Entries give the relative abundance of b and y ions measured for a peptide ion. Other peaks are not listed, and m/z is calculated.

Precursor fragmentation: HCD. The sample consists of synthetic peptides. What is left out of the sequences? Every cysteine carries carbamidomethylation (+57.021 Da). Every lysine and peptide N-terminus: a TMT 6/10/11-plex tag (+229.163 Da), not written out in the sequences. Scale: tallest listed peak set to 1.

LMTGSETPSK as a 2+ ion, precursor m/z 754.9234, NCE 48
343.254 Th / 1.00 = b1
376.276 Th / 0.34 = y1
463.308 Th / 0.12 = y2
474.295 Th / 0.33 = b2
560.361 Th / 0.35 = y3
575.342 Th / 0.12 = b3
632.364 Th / 0.11 = b4
661.408 Th / 0.05 = y4
719.396 Th / 0.11 = b5
848.439 Th / 0.06 = b6
877.483 Th / 0.01 = y6

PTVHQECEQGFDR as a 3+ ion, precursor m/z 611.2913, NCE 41
175.119 Th / 0.63 = y1
290.146 Th / 0.07 = y2
332.703 Th / 0.20 = b4^2
396.732 Th / 0.21 = b5^2
428.271 Th / 0.74 = b2
437.214 Th / 0.04 = y3
461.253 Th / 0.10 = b6^2
494.236 Th / 0.23 = y4
527.339 Th / 1.00 = b3
541.269 Th / 0.02 = b7^2
605.790 Th / 0.03 = b8^2
622.294 Th / 0.17 = y5
653.267 Th / 0.02 = y10^2
664.398 Th / 0.34 = b4
751.337 Th / 0.08 = y6
753.326 Th / 0.01 = y12^2
792.457 Th / 0.02 = b5
911.368 Th / 0.16 = y7
1040.410 Th / 0.11 = y8
1168.469 Th / 0.05 = y9
1305.528 Th / 0.01 = y10

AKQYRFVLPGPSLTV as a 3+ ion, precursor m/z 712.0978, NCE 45
118.086 Th / 0.23 = y1
219.134 Th / 0.65 = y2
301.207 Th / 0.10 = b1
329.736 Th / 0.04 = b2^2
393.766 Th / 0.08 = b3^2
475.297 Th / 0.06 = b4^2
553.348 Th / 0.45 = b5^2
626.882 Th / 0.36 = b6^2
658.465 Th / 0.09 = b2
670.377 Th / 0.03 = y7
676.416 Th / 0.94 = b7^2
732.958 Th / 0.80 = b8^2
781.485 Th / 0.22 = b9^2
786.524 Th / 0.07 = b3
809.995 Th / 1.00 = b10^2
858.522 Th / 0.07 = b11^2
902.038 Th / 0.09 = b12^2
949.587 Th / 0.04 = b4
1105.688 Th / 0.02 = b5
1351.825 Th / 0.05 = b7
1464.909 Th / 0.08 = b8
1618.983 Th / 0.10 = b10

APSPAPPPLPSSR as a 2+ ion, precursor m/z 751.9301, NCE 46
175.119 Th / 0.35 = y1
262.151 Th / 0.08 = y2
301.207 Th / 1.00 = b1
328.690 Th / 0.03 = y6^2
349.183 Th / 0.05 = y3
377.216 Th / 0.13 = y7^2
398.260 Th / 0.11 = b2
425.743 Th / 0.05 = y8^2
446.236 Th / 0.44 = y4
485.292 Th / 0.39 = b3
559.320 Th / 0.05 = y5
582.345 Th / 0.02 = b4
653.382 Th / 0.56 = b5
656.373 Th / 0.34 = y6
750.435 Th / 0.02 = b6
753.425 Th / 0.35 = y7
850.478 Th / 0.47 = y8
921.515 Th / 0.07 = y9
1018.568 Th / 0.14 = y10
1105.600 Th / 0.04 = y11
1202.653 Th / 0.19 = y12

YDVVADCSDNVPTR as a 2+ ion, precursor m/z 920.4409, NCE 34
175.119 Th / 0.16 = y1
276.167 Th / 0.02 = y2
373.219 Th / 0.27 = y3
393.234 Th / 0.22 = b1
472.288 Th / 0.10 = y4
508.260 Th / 1.00 = b2
586.331 Th / 0.85 = y5
607.329 Th / 0.45 = b3
701.358 Th / 0.03 = y6
706.397 Th / 0.46 = b4
777.434 Th / 0.16 = b5
788.390 Th / 0.05 = y7
892.461 Th / 0.46 = b6
948.420 Th / 0.57 = y8
1052.492 Th / 0.05 = b7
1063.447 Th / 0.11 = y9
1134.484 Th / 0.26 = y10
1139.524 Th / 0.02 = b8
1233.553 Th / 0.23 = y11
1254.551 Th / 0.26 = b9
1332.621 Th / 0.31 = y12
1368.594 Th / 0.16 = b10
1447.648 Th / 0.17 = y13
1467.662 Th / 0.09 = b11
1665.763 Th / 0.03 = b13